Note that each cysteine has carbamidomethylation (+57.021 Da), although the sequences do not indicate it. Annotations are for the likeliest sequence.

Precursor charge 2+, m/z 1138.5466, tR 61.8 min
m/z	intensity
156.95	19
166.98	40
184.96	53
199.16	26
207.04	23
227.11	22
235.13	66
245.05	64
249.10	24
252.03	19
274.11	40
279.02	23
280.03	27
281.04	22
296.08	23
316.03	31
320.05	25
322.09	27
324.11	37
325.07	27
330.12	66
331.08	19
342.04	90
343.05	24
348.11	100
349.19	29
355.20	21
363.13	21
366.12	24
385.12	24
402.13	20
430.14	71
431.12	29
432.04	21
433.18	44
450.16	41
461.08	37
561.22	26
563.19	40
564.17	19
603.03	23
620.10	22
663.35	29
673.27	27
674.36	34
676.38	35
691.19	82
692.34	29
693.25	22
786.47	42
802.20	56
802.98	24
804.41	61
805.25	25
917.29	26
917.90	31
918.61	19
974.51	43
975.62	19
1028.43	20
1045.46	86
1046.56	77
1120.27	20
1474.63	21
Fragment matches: 342.04 -> y(2) +CY | 802.20 -> y(6) | 227.11 -> b(2) +IL | 355.20 -> b(3) +Q | 676.38 -> b(6) +PHS | 804.41 -> b(7) +Q | 974.51 -> b(9) +IG | 1045.46 -> b(10) +A | 1474.63 -> b(14) | 324.11 -> y(2)-18 | 1028.43 -> b(10)-17 | 199.16 -> a(2) | 786.47 -> b(7)-18 or b(15)^2 | 805.25 -> b(7) isotope | 975.62 -> b(9) isotope
Candidates:
  ILQPHSQIGAPM(ox)ANPSYLCY [secure, 99%]
Calculated monoisotopic mass: 2275.0766 Da
Precursor mass error: +0.9 ppm
Matched intensity: 26%
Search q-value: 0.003
Taxon: Arabidopsis thaliana
Cleavage: one end was not made by the enzyme

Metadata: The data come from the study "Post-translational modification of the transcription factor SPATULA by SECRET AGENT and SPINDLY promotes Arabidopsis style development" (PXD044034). The origin of the sample is Arabidopsis thaliana. The sample: material: inflorescence. The sample was digested using trypsin. The instrument in this experiment was Orbitrap Fusion; ions were fragmented by HCD. The fragment scans are low resolution (about ±0.5 m/z).